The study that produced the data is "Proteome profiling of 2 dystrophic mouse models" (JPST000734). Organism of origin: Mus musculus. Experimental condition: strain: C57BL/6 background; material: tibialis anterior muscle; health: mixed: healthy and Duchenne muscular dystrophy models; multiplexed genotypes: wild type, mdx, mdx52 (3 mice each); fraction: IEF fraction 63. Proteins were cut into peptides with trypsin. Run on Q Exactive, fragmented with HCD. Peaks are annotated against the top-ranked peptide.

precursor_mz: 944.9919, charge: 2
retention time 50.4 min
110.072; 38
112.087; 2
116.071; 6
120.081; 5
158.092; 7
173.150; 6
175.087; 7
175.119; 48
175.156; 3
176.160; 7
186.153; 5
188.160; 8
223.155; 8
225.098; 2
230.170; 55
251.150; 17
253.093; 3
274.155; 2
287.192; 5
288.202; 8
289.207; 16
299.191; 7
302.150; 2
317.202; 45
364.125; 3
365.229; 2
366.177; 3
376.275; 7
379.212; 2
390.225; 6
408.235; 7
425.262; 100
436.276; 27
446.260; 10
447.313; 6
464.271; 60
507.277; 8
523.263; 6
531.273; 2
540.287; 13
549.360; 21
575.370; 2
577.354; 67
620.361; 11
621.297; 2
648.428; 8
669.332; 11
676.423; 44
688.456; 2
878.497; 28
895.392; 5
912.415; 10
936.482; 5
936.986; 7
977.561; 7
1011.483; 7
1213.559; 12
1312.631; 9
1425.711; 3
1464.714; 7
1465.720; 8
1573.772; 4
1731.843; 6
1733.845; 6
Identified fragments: 175.12: y1 +R; 288.20: y2 +L; 425.26: y3 +H; 540.29: y4 +D; 669.33: y5 +E; 912.42: y7 +NE; 1011.48: y8 +V; 1213.56: y9 +W[Oxidation]; 1312.63: y10 +V; 1425.71: y11 +L; 317.20: b1 +[TMT6plex]-S; 464.27: b2 +F; 577.35: b3 +L; 676.42: b4 +V; 878.50: b5 +W[Oxidation]; 977.56: b6 +V; 1464.71: b10; 158.09: y1-NH3; 408.24: y3-NH3; 523.26: y4-NH3; 895.39: y7-NH3; 446.26: b2-H2O; 289.21: a1; 436.28: a2; 549.36: a3; 648.43: a4; 936.48: precursor-NH3^2+; 223.16: HL-CO internal; 225.10: DH-CO internal; 251.15: HL internal; 253.09: DH internal; 274.16: VW[Oxidation]-CO internal; 302.15: VW[Oxidation] internal; 366.18: DHL internal; 110.07: imm H; 112.09: imm R-NH3; 120.08: imm F; 230.17: cleaved tag; 936.99: precursor-NH3^2+ 13C; 1465.72: b10 13C
Interpretation: [TMT6plex]-SFLVW[Oxidation]VNEEDHLR
Chance of being right: 90%
Calculated monoisotopic mass: 1887.9682 Da
Mass error: +0.6 ppm
Protein's organism: Mus musculus
Neutral mass: 1887.969 Da